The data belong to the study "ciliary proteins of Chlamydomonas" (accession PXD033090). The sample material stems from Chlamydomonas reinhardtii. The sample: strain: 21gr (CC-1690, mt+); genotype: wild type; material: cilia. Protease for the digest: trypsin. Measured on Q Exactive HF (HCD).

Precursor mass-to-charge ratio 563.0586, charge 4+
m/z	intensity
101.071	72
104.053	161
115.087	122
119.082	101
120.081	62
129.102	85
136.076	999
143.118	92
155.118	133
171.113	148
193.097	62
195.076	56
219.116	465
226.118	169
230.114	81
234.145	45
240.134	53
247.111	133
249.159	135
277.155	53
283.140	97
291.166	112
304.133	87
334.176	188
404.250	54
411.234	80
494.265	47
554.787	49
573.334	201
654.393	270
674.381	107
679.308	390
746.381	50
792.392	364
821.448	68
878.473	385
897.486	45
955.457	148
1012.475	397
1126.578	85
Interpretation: TQTLRPLGDSGLMPQPGQKPK (60%)
Observed mass: 2248.205 Da
Marked peaks: imm(Q) at 101.071, imm(M) at 104.053, y1-H2O at 129.102, b2 at 230.114, b11-H2O(2+) at 554.787, y6 at 654.393, b11 at 1126.578